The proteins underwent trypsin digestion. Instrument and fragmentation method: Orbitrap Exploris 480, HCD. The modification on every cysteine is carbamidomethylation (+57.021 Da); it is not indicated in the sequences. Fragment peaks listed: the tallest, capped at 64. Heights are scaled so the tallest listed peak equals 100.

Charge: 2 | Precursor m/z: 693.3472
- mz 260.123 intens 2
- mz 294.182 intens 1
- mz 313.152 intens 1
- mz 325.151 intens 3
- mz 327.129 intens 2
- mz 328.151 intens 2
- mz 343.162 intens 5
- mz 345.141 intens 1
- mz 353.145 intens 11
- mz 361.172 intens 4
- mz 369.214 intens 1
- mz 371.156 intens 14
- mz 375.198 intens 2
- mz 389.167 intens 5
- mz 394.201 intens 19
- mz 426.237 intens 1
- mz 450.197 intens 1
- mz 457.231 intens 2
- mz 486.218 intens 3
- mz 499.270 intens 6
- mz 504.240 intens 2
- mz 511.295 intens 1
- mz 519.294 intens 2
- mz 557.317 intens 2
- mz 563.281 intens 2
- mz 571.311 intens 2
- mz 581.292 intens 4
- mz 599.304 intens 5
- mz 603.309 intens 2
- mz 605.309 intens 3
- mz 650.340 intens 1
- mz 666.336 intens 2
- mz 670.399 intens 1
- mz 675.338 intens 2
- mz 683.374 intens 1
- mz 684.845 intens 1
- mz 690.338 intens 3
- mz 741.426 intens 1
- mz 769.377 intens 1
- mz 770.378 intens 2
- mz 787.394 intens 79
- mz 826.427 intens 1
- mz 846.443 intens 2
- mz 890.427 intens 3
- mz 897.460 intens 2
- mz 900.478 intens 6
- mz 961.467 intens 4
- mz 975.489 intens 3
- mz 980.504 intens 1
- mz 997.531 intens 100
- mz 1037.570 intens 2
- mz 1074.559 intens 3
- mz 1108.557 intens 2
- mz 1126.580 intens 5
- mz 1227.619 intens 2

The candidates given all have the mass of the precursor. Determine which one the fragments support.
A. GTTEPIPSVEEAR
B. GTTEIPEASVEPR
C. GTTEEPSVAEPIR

GTTEPIPSVEEAR, labeled A.

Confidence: 0.99
Peak labels: y3 = 375.198; y4 = 504.240; y5 = 603.309; y6 = 690.338; y7 = 787.394; y7++ = 394.201; y8 = 900.478; y9 = 997.531; y9++ = 499.270; y10 = 1126.580; y11 = 1227.619; b3 = 260.123; b4 = 389.167; b5 = 486.218; b6 = 599.304; y7-H2O = 769.377; y9-NH3 = 980.504; y10-H2O = 1108.557; y11-H2O++ = 605.309; b4-H2O = 371.156; b6-H2O = 581.292; a4 = 361.172; a6 = 571.311; internal TEP = 328.151